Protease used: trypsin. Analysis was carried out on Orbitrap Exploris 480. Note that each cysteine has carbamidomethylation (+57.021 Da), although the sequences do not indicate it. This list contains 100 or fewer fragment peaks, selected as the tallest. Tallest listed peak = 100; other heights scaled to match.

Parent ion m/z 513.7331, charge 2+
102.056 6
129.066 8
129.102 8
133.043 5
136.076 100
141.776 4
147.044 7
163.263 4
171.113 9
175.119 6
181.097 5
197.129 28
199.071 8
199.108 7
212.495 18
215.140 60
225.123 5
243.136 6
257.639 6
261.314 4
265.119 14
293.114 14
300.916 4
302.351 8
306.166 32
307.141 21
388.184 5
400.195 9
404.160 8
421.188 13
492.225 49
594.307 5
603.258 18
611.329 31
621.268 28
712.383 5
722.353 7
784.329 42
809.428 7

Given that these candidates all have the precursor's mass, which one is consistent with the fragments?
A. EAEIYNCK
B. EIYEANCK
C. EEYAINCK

B, sequence EIYEANCK.

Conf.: secure
Marked peaks: immonium Y at 136.076; a2 at 215.140; y4 at 492.225; y6 at 784.329; y5 at 621.268; y2 at 307.141; y5-H2O at 603.258; int. YE at 293.114; int. YE-CO at 265.119; y3 at 421.188; y1-H2O at 129.102; y3-NH3 at 404.160; b2 at 243.136; a1 at 102.056; immonium C(cam) at 133.043; b2-H2O at 225.123; b3-H2O at 388.184